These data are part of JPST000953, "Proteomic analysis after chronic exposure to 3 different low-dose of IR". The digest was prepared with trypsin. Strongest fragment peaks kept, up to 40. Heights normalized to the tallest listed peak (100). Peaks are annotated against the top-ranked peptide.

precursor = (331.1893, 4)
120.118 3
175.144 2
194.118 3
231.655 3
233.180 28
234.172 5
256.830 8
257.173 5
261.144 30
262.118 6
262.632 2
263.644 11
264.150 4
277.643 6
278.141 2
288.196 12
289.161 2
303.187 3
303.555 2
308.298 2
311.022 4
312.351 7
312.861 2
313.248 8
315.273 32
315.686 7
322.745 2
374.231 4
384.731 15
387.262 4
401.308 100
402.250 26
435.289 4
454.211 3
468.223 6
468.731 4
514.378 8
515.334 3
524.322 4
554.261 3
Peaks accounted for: 288.20 y2, 387.26 y3, 524.32 y4, 384.73 y6 2+, 256.83 y6 3+, 554.26 b4, 277.64 b4 2+, 468.22 b7 2+, 278.14 b4 2+ M+1, 468.73 b7 2+ M+1
Best hit: M(ox)RLHPFHVIR (confidence 0.90)
Mods: oxidation on M1 | Formula: C60H96N20O12S | Theoretical neutral mass: 1320.7237 Da | Cleavages seen: 4 of 9 | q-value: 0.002 | Residues the ladder does not order: M1-H4, P5-F6, I9-R10